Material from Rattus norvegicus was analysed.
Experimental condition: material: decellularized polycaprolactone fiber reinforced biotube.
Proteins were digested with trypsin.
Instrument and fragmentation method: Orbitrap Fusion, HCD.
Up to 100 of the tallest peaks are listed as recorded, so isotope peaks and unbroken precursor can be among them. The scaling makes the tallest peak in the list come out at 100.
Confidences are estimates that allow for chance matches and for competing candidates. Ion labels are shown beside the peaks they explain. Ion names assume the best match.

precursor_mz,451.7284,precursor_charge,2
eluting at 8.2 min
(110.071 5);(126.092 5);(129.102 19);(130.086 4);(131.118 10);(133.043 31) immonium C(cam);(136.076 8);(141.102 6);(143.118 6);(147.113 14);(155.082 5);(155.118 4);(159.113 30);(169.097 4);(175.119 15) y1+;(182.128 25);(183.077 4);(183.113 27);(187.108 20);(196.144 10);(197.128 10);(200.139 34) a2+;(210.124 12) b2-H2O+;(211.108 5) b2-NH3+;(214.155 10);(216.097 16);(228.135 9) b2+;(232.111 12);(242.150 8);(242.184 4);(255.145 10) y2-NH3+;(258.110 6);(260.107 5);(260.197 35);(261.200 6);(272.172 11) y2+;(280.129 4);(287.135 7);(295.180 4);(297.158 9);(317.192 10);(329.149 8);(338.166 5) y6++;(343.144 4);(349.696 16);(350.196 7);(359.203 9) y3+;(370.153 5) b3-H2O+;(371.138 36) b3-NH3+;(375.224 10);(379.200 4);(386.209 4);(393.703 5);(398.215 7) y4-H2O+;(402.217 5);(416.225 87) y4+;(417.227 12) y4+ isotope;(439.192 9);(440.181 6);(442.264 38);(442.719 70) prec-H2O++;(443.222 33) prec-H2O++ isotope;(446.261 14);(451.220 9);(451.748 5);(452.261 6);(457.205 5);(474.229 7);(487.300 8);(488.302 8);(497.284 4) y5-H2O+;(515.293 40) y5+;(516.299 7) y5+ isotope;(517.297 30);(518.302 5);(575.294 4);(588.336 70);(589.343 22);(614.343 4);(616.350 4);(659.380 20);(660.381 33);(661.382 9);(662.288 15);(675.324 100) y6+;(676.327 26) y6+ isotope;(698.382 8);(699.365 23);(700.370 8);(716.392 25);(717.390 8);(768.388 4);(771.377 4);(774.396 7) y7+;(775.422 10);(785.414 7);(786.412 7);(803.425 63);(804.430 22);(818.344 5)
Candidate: QVC(cam)VGSPR (99%)
PTMs: carbamidomethylation on C3 | Molecular formula: C36H63N13O12S | Theoretical neutral mass: 901.4440 Da | Intensity explained: 38% | Backbone bonds with an ion: 7 of 7 | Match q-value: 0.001 | Protein's organism: Rattus norvegicus | Neutral mass: 901.442 Da | Termini: one end was not made by the enzyme | Order not shown by the fragments: none